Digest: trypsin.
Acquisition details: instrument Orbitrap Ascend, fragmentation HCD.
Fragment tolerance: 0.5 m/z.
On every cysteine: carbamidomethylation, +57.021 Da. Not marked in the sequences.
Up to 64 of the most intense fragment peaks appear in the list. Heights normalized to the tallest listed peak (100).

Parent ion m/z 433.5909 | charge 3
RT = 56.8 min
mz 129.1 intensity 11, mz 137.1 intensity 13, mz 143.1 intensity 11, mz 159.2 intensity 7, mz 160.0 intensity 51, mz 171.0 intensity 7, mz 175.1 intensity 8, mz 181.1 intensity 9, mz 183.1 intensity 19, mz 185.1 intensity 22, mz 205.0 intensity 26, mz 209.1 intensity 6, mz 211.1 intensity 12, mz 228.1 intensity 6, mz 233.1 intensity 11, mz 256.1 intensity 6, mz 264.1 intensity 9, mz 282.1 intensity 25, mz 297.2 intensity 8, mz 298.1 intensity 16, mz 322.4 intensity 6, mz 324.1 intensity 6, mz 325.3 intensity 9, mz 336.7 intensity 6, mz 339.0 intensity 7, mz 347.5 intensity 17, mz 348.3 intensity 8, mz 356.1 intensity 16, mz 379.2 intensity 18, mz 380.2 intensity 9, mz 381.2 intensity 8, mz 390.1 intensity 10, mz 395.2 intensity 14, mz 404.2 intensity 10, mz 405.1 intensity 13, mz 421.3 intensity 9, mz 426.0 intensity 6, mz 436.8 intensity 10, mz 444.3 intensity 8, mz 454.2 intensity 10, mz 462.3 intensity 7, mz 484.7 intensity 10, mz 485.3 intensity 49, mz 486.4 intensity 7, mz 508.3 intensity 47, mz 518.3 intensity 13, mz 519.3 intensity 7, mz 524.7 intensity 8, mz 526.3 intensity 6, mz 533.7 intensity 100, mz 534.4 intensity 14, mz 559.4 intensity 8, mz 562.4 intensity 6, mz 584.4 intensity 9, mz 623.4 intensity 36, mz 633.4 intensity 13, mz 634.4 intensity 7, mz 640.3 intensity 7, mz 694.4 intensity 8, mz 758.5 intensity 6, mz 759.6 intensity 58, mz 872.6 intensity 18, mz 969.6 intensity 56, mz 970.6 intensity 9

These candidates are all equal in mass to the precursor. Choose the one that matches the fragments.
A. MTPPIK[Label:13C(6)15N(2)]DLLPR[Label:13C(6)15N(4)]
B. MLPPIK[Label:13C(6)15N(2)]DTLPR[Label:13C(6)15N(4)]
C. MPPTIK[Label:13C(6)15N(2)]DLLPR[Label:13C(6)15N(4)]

Option A: MTPPIK[Label:13C(6)15N(2)]DLLPR[Label:13C(6)15N(4)]. A count of matched b and y ions gives 15 for A, 4 for B and 11 for C.

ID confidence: 99%
Fragment assignments:
* 185.1 = y1
* 205.0 = a2
* 233.1 = b2
* 264.1 = y2-H2O
* 282.1 = y2
* 324.1 = y8(3+)
* 339.0 = b6(2+)
* 390.1 = y10(3+)
* 395.2 = y3
* 436.8 = y7(2+)
* 485.3 = y8(2+)
* 508.3 = y4
* 533.7 = y9(2+)
* 584.4 = y10(2+)
* 623.4 = y5
* 759.6 = y6
* 872.6 = y7
* 969.6 = y8
* 970.6 = y8 M+1